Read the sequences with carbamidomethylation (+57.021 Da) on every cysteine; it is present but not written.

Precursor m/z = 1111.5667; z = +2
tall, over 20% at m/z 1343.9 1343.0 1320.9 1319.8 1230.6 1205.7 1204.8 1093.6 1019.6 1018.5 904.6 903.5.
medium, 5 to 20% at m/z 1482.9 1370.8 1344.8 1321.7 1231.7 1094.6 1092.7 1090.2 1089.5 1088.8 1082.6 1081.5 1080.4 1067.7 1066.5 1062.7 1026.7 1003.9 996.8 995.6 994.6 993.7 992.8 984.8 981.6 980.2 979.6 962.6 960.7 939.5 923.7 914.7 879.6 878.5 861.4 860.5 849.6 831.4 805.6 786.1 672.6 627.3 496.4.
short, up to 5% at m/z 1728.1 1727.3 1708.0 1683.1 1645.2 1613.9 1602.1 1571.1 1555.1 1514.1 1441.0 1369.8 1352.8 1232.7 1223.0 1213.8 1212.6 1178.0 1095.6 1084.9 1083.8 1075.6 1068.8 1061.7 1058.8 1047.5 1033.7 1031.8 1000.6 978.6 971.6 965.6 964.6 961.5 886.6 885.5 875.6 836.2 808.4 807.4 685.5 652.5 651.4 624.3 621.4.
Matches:
- VAVGPVEALRPDDYMLSAYR	99%
PTMs: none | Chemical formula: C99H156N26O30S | Precursor error: -0.6 ppm | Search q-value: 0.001 | Protein match: Pyruvate dehydrogenase E1 component subunit alpha (pdhA, Q1D8Y8) | Residues: 65-84 | Taxon: Myxococcus xanthus | Neutral mass: 2221.119 Da
Peak assignments: 496.4: y4, 786.1: y13++, 885.5: y7-H2O, 903.5: y7, 904.6: y7 13C, 964.6: a10, 992.8: b10, 993.7: b10 13C, 1000.6: y8-H2O, 1018.5: y8, 1019.6: y8 13C, 1061.7: a11, 1204.8: b12, 1205.7: b12 13C, 1212.6: y10-H2O, 1213.8: y10-H2O 13C, 1230.6: y10, 1231.7: y10 13C, 1319.8: b13, 1320.9: b13 13C, 1482.9: b14, 1613.9: b15

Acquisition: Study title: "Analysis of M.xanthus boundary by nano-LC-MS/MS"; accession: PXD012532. Source organism: Myxococcus xanthus DK 1622. Proteomics of Myxococcus xanthus colony boundaries formed between wild-type DK1622 and the incompatible immunity mutant ΔMXAN_0049 on agar plates. Cells from the boundary zone are compared with cells from non-boundary interaction zones (DK1622 against DK1622 and ΔMXAN_0049 against ΔMXAN_0049), with three biological replicates each. Protein cleavage by trypsin. Data were collected with CID fragmentation on LTQ Orbitrap Velos. Low-resolution MS/MS; allow 0.5 m/z on fragment masses.